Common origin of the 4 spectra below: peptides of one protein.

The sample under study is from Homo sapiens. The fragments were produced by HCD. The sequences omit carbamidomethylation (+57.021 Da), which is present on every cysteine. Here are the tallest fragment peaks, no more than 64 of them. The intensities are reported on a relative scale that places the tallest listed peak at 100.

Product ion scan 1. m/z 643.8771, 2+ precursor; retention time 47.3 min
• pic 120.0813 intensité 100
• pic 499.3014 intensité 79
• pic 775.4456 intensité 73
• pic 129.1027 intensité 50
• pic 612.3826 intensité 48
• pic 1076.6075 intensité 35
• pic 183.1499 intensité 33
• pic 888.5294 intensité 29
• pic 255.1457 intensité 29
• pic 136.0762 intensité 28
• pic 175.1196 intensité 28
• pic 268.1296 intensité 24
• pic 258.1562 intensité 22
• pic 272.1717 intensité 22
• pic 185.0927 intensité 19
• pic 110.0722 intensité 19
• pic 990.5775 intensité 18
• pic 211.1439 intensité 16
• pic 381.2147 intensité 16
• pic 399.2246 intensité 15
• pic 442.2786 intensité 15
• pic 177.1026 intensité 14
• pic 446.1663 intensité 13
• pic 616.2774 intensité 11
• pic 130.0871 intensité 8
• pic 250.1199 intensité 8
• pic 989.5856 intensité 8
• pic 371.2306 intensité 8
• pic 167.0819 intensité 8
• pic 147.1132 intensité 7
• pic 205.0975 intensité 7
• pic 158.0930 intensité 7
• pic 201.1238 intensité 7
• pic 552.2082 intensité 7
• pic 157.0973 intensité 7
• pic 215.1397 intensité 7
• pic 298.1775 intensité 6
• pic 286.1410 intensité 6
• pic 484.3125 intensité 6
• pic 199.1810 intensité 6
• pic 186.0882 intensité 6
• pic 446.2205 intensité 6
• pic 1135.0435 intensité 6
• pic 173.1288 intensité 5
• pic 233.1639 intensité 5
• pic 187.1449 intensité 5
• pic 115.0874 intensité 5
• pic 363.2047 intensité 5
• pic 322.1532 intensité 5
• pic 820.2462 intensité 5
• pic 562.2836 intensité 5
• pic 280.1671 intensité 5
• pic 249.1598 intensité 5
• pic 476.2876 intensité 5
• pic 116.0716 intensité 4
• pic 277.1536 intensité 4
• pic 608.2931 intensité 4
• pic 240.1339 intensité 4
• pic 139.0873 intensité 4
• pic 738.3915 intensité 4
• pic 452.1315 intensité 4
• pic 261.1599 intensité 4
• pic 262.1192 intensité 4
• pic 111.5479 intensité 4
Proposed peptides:
#1 LPSTLYLGGLPR - 99%
Ion assignments: {"499.30": "y5+", "775.45": "y7+", "612.38": "y6+", "1076.61": "y10+", "183.15": "a2+", "888.53": "y8+", "255.15": "y2-NH3+", "136.08": "imm(Y)", "175.12": "y1+", "268.13": "internal-PST-H2O", "272.17": "y2+", "185.09": "internal-PS", "211.14": "b2+", "381.21": "b4-H2O+", "399.22": "b4+", "442.28": "y4+", "989.59": "y9+", "371.23": "a4+", "167.08": "internal-PS-H2O", "158.09": "y1-NH3+", "157.10": "internal-PS-CO", "215.14": "internal-TL", "298.18": "b3+", "286.14": "internal-PST", "187.14": "internal-TL-CO", "562.28": "internal-PSTLY", "280.17": "b3-H2O+", "249.16": "internal-LY-CO", "277.15": "internal-LY"}

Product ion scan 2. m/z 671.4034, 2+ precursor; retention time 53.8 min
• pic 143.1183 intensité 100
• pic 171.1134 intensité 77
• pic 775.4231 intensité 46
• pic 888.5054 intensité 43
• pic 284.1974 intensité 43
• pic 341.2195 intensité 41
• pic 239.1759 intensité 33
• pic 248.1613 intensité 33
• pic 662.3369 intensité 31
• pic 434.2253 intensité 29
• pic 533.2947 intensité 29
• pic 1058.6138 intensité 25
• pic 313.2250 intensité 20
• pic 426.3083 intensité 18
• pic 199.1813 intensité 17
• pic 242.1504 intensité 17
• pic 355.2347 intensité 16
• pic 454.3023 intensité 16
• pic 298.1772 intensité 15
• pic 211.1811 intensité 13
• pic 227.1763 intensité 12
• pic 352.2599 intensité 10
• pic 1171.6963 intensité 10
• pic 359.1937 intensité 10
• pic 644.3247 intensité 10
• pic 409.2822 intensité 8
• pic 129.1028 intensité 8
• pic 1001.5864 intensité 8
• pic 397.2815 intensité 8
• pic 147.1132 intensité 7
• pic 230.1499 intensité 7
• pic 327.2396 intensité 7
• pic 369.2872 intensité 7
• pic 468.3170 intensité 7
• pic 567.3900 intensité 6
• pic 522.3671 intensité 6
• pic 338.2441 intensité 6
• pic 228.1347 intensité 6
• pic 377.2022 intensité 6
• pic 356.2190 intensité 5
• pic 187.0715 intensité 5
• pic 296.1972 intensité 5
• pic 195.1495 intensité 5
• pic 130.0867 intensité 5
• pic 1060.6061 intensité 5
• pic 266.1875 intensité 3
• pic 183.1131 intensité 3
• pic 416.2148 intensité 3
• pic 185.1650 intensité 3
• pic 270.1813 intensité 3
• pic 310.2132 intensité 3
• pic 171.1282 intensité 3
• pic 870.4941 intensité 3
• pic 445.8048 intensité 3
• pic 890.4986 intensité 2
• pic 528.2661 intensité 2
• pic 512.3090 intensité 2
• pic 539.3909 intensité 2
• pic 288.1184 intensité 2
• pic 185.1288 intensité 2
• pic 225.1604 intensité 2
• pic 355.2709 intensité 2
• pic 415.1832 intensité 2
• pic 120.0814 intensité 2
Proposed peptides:
#1 AVLGILIEVGETK - 99%
Ion assignments: {"143.12": "a2+", "171.11": "b2+", "775.42": "y7+", "888.51": "y8+", "284.20": "b3+", "341.22": "b4+", "248.16": "y2+", "662.34": "y6+", "434.23": "y4+", "533.29": "y5+", "1058.61": "y10+", "313.23": "a4+", "426.31": "a5+", "199.18": "internal-IL-CO", "454.30": "b5+", "227.18": "internal-IL", "1171.70": "y11+", "359.19": "y3-H2O+", "644.32": "y6-H2O+", "129.10": "y1-H2O+", "1001.59": "y9+", "397.28": "internal-LGIL", "147.11": "y1+", "230.15": "y2-H2O+", "567.39": "b6+", "377.20": "y3+", "356.22": "internal-LIE", "187.07": "internal-GE", "130.09": "y1-NH3+", "266.19": "b3-H2O+", "416.21": "y4-H2O+", "270.18": "internal-VLG", "870.49": "y8-H2O+", "539.39": "a6+", "288.12": "internal-GET", "415.18": "internal-EVGE"}

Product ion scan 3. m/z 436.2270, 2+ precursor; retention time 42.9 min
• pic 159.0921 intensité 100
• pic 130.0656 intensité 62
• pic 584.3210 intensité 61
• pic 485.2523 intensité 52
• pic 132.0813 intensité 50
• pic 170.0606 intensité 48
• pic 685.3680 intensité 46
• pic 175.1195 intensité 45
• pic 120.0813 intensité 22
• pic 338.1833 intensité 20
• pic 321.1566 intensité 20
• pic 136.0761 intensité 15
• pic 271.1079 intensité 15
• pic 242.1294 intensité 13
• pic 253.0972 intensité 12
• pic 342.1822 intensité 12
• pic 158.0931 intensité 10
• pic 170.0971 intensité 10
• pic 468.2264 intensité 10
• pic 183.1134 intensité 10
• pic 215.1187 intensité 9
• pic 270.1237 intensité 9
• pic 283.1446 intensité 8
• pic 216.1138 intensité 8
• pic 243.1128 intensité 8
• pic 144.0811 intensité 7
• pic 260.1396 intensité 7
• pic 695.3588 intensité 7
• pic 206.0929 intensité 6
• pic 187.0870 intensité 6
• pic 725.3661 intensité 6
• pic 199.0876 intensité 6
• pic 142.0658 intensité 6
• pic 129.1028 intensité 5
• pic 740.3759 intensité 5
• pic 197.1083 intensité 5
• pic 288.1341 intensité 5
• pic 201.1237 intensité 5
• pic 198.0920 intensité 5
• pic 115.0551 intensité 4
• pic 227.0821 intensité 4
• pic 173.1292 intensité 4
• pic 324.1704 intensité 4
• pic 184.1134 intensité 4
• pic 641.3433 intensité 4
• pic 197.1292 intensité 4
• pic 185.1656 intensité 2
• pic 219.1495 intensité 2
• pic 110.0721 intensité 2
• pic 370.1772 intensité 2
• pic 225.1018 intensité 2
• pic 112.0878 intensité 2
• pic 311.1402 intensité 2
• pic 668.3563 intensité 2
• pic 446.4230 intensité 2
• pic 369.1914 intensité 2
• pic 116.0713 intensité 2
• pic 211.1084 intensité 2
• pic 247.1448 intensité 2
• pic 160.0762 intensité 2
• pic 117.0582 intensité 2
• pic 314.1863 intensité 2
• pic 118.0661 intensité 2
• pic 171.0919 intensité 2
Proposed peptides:
#1 WTVFYR - 99%
Ion assignments: {"159.09": "imm(W)", "584.32": "y4+", "485.25": "y3+", "685.37": "y5+", "175.12": "y1+", "120.08": "imm(F)", "338.18": "y2+", "321.16": "y2-NH3+", "136.08": "imm(Y)", "158.09": "y1-NH3+", "468.23": "y3-NH3+", "183.11": "internal-TV-H2O", "270.12": "b2-H2O+", "283.14": "internal-FY-CO", "260.14": "a2+", "288.13": "b2+", "201.12": "internal-TV", "173.13": "internal-TV-CO", "219.15": "internal-VF-CO", "112.09": "imm(R-NH3)", "311.14": "internal-FY", "369.19": "b3-H2O+", "247.14": "internal-VF"}

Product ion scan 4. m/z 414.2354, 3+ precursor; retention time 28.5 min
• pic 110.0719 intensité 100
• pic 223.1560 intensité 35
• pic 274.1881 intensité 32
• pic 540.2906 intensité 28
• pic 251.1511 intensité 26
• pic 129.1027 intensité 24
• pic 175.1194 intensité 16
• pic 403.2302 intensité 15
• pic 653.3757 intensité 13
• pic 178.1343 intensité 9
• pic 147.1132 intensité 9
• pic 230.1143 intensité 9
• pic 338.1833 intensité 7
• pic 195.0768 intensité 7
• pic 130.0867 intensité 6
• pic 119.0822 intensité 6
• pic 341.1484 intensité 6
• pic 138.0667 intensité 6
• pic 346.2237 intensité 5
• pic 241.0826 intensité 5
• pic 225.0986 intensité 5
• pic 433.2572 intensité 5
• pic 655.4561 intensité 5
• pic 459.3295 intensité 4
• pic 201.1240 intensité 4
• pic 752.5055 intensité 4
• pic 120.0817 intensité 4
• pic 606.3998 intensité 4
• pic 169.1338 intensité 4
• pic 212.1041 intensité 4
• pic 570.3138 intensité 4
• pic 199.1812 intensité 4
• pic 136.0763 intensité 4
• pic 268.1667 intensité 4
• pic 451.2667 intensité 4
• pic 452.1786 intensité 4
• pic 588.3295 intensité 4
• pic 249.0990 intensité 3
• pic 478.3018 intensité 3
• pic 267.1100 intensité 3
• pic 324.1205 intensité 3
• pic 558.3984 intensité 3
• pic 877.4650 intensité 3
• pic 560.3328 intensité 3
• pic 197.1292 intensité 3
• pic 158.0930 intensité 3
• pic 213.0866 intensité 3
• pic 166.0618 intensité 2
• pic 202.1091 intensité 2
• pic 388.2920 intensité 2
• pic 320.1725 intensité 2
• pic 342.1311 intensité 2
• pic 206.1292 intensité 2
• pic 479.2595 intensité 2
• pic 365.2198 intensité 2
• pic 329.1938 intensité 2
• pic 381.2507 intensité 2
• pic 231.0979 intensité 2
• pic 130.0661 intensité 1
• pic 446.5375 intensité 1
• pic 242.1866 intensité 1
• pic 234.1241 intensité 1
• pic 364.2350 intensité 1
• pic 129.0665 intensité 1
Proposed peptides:
#1 HILSHLHEVR - 99%
Ion assignments: {"110.07": "imm(H)", "223.16": "a2+", "274.19": "y2+", "540.29": "y4+", "251.15": "b2+", "175.12": "y1+", "403.23": "y3+", "653.38": "y5+", "338.18": "internal-LSH", "346.22": "b3-H2O+", "225.10": "internal-SH", "433.26": "b4-H2O+", "201.12": "internal-LS", "570.31": "b5-H2O+", "451.27": "b4+", "588.33": "b5+", "249.10": "internal-HE-H2O", "267.11": "internal-HE", "877.47": "y7+", "560.33": "a5+", "158.09": "y1-NH3+", "320.17": "internal-LSH-H2O", "479.26": "internal-LHEV", "364.24": "b3+"}

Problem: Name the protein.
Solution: Carbonic anhydrase 14 (CA14, Q9ULX7).

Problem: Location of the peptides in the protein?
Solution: LPSTLYLGGLPR (90-101), AVLGILIEVGETK (158-170), HILSHLHEVR (176-185), WTVFYR (227-232).

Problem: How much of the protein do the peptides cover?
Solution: 41 out of 337 residues (12%).